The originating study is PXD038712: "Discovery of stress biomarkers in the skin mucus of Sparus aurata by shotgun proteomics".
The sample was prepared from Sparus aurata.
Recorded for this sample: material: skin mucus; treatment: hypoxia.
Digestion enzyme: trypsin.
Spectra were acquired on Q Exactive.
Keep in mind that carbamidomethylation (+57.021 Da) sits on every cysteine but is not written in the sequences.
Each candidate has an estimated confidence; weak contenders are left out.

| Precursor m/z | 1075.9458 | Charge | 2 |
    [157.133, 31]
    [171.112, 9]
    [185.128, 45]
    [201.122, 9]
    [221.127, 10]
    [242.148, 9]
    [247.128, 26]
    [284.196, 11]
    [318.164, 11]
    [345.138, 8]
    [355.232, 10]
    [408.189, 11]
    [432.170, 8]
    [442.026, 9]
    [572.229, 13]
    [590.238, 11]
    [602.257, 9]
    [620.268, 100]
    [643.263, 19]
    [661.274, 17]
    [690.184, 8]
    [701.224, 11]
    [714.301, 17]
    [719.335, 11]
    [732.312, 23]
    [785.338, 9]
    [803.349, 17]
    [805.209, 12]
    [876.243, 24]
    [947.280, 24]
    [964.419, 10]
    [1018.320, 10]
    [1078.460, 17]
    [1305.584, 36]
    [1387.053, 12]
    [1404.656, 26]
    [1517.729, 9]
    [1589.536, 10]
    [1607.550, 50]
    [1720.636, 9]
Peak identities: 247.13 (y(2)), 318.16 (y(3)), 345.14 (b(3)), 432.17 (b(4)), 572.23 (b(6)-H2O), 590.24 (b(6)), 643.26 (b(7)-H2O), 661.27 (b(7)), 714.30 (b(8)-H2O), 732.31 (b(8)), 785.34 (b(9)-H2O), 803.35 (b(9)), 1589.54 (b(16)-H2O), 1607.55 (b(16)), 1720.64 (b(17))
Peptide: TDQSSAAAADNDDDDDIIALD [99%]
Theoretical neutral mass: 2149.8771 Da
Precursor error: -0.0 ppm
Share of listed intensity explained: 34%
Backbone bonds with an ion: 10 of 20
From protein: SUMO-activating enzyme subunit 2 (UBA2, A0A671UV40)
Position in protein: 647-667
Taxon: Sparus aurata
Residues the ladder does not order: T1-Q3, S5-A6, D10-D16, L20-D21
Likely interfering peptide: TFGNTNLVNLNMNVPDTCK (2+), giving 408.19 (y(3)), 620.27 (y(5)), 719.34 (y(6)), 964.42 (y(8)), 1078.46 (y(9)), 1305.58 (y(11)), 1404.66 (y(12)), 1517.73 (y(13))